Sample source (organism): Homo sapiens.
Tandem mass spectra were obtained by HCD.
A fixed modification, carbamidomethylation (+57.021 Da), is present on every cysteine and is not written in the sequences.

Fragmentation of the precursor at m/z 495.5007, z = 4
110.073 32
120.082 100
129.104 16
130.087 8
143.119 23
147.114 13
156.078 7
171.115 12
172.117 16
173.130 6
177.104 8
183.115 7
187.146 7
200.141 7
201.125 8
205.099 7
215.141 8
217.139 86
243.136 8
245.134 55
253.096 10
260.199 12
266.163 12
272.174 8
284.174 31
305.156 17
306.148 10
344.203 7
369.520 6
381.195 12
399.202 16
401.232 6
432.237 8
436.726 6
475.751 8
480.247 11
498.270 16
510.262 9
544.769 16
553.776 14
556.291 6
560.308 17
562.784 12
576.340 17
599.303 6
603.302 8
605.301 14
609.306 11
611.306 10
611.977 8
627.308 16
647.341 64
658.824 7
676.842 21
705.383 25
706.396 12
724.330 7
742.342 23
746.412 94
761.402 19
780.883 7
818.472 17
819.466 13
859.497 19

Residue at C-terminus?
Lysine, K.

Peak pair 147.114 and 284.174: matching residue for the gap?
Spacing 137.060 -> histidine (H), residue mass 137.059.

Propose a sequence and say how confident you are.
FGTLHVAHSSSLDEVDHK
Certainty: 99%

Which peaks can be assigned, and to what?
y1 +K 147.114; y2 +H 284.174; y3 +D 399.202; y4 +V 498.270; y5 +E 627.308; y6 +D 742.342; y14^2+ 780.883; y17^3+ +GTL 611.306; b2 +FG 205.099; b3 +T 306.148; b5 +LH 556.291; b8^2+ +VAH 432.237; b9^2+ +S 475.751; b11^2+ +SS 562.784; b13^2+ +LD 676.842; y1-18 129.104; y1-17 130.087; y2-18 266.163; y3-18 381.195; y5-18 609.306; y5-18^2+ 305.156; y6-18 724.330; b10-18^2+ 510.262; b11-18^2+ 553.776; a2 177.104; imm(H) 110.073; imm(F) 120.082